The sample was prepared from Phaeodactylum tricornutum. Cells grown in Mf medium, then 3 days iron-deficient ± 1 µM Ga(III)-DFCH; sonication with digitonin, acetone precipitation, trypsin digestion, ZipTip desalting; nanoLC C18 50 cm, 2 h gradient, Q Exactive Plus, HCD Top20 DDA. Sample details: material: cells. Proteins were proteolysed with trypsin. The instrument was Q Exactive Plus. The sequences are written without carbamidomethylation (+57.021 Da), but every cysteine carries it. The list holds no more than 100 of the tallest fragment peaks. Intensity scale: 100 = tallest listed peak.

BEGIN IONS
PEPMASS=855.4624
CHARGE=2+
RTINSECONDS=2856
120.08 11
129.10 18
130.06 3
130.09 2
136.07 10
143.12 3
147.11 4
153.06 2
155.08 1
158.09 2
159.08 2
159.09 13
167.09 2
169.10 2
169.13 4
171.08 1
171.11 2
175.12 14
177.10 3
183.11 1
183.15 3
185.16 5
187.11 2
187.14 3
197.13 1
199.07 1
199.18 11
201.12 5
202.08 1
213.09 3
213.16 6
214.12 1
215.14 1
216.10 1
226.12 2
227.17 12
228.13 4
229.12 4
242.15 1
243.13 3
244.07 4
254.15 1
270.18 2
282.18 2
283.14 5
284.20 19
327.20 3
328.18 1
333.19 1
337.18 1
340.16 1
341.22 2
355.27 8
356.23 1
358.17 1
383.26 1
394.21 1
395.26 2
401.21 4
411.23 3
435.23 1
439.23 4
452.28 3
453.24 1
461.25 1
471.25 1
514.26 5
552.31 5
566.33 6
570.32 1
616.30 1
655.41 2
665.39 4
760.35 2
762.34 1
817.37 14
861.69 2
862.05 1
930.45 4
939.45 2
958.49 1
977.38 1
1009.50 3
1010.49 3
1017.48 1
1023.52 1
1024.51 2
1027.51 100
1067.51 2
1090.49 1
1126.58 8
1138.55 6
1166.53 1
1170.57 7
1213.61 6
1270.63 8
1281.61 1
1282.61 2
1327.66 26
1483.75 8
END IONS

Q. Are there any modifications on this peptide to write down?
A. Nope.

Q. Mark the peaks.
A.
* 175.12 = y1
* 401.21 = y3
* 616.30 = y5
* 760.35 = y7
* 817.37 = y8
* 930.45 = y9
* 1027.51 = y10
* 514.26 = y10++
* 1126.58 = y11
* 1213.61 = y12
* 1270.63 = y13
* 1327.66 = y14
* 1483.75 = y16
* 227.17 = b2
* 284.20 = b3
* 383.26 = b4
* 158.09 = y1-NH3
* 1009.50 = y10-H2O
* 1010.49 = y10-NH3
* 566.33 = b7-H2O
* 665.39 = b8-H2O
* 199.18 = a2
* 355.27 = a4
* 143.12 = internal LG-CO
* 169.10 = internal SV-H2O
* 169.13 = internal VP-CO
* 171.11 = internal LG
* 187.11 = internal SV
* 197.13 = internal VP
* 202.08 = internal GGS
* 214.12 = internal GVG
* 216.10 = internal TN
* 228.13 = internal IGG
* 270.18 = internal LGV
* 327.20 = internal LGVG

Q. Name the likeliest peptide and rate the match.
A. LLGVGGSVPIGGSTNPER, probability 99%

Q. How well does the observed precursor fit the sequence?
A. By calculation the m/z is 855.4627, which means an error of -0.3 ppm.